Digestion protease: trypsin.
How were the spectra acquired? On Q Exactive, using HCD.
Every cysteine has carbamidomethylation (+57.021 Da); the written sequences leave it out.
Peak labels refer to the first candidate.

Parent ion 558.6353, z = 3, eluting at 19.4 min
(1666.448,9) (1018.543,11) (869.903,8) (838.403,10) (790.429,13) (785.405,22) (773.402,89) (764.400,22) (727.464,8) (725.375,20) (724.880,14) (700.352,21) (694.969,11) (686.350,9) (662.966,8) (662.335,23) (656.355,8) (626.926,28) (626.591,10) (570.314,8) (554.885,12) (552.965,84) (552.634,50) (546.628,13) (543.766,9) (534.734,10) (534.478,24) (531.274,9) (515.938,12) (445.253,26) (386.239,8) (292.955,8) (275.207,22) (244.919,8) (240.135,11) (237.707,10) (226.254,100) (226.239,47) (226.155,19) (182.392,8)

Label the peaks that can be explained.
m/z 275.207: y2
m/z 662.335: y5
m/z 790.429: y6
m/z 445.253: y7 2+
m/z 1018.543: y8
m/z 724.880: y12 2+
m/z 773.402: y13 2+
m/z 515.938: y13 3+
m/z 226.155: b2
m/z 656.355: b6
m/z 785.405: b7
m/z 700.352: b12 2+
m/z 764.400: b13 2+
m/z 386.239: y3-H2O
m/z 552.634: prec-H2O 3+
m/z 552.965: prec-NH3 3+
m/z 725.375: y12 2+ 13C

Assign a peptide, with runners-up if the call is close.
KPTTEVEVKEEEKK (almost certain)